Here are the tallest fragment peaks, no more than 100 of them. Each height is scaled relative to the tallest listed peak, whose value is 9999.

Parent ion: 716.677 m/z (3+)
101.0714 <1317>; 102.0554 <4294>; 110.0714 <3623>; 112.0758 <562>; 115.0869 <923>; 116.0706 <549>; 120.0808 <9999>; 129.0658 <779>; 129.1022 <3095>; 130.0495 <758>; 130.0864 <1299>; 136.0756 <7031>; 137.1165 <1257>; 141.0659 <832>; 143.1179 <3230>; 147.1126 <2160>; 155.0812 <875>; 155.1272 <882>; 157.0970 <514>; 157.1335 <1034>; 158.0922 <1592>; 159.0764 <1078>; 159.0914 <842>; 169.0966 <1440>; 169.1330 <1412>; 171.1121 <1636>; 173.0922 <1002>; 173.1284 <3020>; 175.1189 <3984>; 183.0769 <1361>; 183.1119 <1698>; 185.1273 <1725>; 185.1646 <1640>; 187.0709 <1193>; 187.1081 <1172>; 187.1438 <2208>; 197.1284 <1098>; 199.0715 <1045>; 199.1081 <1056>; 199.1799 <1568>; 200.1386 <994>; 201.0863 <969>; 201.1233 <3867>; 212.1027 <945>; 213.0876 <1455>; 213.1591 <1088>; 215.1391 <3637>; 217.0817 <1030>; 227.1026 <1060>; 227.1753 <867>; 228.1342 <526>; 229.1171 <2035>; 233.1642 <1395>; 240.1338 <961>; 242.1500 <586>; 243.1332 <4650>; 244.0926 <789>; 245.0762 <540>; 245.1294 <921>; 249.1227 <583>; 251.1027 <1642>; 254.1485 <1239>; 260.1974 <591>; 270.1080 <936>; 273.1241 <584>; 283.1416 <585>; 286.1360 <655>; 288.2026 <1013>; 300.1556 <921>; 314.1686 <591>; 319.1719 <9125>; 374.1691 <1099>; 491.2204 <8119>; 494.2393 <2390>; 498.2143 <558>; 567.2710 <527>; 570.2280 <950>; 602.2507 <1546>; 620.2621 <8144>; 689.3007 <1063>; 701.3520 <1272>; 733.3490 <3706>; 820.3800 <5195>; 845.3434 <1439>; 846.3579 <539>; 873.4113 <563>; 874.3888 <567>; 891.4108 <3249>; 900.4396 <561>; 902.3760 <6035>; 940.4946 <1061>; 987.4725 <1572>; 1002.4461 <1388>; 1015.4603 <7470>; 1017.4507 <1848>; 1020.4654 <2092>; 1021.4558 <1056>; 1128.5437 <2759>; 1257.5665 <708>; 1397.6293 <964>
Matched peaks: y(1) +R at 175.1189 | y(3) +SG at 319.1719 | y(5) +GD at 491.2204 | y(6) +E at 620.2621 | y(7) +L at 733.3490 | y(8) +S at 820.3800 | y(9) +A at 891.4108 | y(10) +E at 1020.4654 | y(11)++ +L at 567.2710 | b(5) at 570.2280 | b(7) +FQ at 845.3434 | b(8) +G at 902.3760 | b(9) +I at 1015.4603 | b(10) +L at 1128.5437 | y(1)-NH3 at 158.0922 | y(6)-H2O at 602.2507 | y(9)-H2O at 873.4113 | y(9)-NH3 at 874.3888 | y(10)-H2O at 1002.4461 | b(13)-H2O at 1397.6293 | a(2) at 251.1027 | internal AS-H2O at 141.0659 | internal GI-CO at 143.1179 | internal GP at 155.0812 | internal AS at 159.0764 | internal GI at 171.1121 | internal EA-CO at 173.0922 | internal SL-CO at 173.1284 | internal EA-H2O at 183.0769 | internal SL-H2O at 183.1119 | internal EG at 187.0709 | internal IL-CO at 199.1799 | internal EA at 201.0863 | internal SL at 201.1233 | internal LE-CO at 215.1391 | internal IL at 227.1753 | internal LE at 243.1332 | internal LEG at 300.1556 | internal LEA at 314.1686 | imm(Q) at 101.0714 | imm(E) at 102.0554 | imm(H) at 110.0714 | imm(F) at 120.0808 | imm(Y) at 136.0756
First choice: DYGPHFQGILEASLEGDSGR
Match confidence: very high, 99%
Mods: none
Elemental formula: C93H138N26O33
Calculated mass: 2146.9920 Da
Intensity explained: 68%
Backbone bonds with an ion: 12 of 19
Protein's organism: Homo sapiens
Observed mass: 2147.009 Da

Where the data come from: Organism(s): Homo sapiens. Sample conditions: material: breast tumour tissue (FFPE) spiked with super-SILAC mix. Which fragmentation method? HCD.